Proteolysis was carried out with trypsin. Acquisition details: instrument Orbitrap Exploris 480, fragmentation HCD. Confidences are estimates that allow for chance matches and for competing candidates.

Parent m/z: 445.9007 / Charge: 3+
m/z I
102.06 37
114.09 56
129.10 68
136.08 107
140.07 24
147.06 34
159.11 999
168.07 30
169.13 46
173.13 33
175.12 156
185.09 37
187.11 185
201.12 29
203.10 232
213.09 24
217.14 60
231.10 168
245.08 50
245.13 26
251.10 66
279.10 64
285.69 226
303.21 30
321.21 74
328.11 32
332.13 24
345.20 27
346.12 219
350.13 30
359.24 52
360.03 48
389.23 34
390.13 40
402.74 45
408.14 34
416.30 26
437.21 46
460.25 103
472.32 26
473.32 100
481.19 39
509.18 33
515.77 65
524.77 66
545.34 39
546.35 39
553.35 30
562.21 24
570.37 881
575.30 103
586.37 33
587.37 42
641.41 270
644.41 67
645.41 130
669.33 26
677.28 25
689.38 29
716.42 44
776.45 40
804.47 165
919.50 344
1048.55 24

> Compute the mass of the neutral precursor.
The expression (m/z − 1.00728) × 3 evaluates to 1334.680 Da.

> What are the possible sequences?
#1 SVTEDYAPGIKR, 0.99

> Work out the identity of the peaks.
y1 (175.12), y2 (303.21), y3 (416.30), y4 (473.32), y5 (570.37), y5^2 (285.69), y6 (641.41), y6^2 (321.21), y7 (804.47), y7^2 (402.74), y8 (919.50), y8^2 (460.25), y9 (1048.55), y9^2 (524.77), y10^2 (575.30), b2 (187.11), y9-H2O^2 (515.77), b6-H2O (677.28), a2 (159.11), internal-VT-CO (173.13), internal-VT (201.12), internal-TE-CO (203.10), internal-TE-H2O (213.09), internal-TE (231.10), internal-ED (245.08), internal-DY-CO (251.10), internal-DY (279.10), internal-TED-H2O (328.11), internal-TED (346.12), internal-DYA (350.13), internal-TEDY (509.18), Imm-E (102.06), Imm-Y (136.08)

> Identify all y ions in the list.
y1, y2, y3, y4, y5, y6, y7, y8, y9 and y10.